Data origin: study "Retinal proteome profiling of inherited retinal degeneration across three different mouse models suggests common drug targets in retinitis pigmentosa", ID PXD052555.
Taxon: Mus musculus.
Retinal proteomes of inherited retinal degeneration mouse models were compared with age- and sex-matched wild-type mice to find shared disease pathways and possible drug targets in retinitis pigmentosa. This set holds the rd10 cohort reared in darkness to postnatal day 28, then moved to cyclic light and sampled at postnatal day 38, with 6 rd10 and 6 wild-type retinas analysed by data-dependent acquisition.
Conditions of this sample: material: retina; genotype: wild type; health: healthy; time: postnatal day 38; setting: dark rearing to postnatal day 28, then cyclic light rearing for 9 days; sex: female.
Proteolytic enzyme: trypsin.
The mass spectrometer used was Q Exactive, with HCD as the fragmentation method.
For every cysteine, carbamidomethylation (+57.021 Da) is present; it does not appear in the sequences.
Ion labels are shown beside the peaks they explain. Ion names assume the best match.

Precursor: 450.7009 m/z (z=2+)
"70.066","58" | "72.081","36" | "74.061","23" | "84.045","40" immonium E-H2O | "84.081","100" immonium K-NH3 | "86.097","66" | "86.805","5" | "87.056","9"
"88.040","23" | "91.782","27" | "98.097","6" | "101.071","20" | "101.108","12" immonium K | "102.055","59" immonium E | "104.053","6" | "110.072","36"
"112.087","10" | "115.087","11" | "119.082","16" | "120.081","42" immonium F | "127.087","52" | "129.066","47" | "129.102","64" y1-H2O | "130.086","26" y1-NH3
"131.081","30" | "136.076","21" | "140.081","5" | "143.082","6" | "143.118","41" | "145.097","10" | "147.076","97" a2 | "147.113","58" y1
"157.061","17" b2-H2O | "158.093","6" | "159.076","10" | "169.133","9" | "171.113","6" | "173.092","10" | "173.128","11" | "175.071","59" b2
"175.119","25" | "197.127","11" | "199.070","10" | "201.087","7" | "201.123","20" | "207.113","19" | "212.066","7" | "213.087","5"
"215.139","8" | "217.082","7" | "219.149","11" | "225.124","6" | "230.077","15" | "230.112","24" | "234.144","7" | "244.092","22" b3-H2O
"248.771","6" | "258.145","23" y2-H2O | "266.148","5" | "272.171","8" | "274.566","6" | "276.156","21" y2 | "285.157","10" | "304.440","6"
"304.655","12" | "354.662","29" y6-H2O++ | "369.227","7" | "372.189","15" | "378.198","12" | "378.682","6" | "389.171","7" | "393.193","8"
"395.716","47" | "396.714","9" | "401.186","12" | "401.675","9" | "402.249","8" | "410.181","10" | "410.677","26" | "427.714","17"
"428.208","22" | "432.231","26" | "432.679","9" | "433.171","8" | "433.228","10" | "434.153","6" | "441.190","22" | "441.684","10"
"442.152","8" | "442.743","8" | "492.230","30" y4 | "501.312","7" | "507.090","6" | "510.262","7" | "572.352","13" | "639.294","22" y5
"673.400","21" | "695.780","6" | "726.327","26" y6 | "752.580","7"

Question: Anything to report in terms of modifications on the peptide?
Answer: Nope.

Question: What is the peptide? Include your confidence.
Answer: SSSFSEEK [high]

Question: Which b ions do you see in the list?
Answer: b2.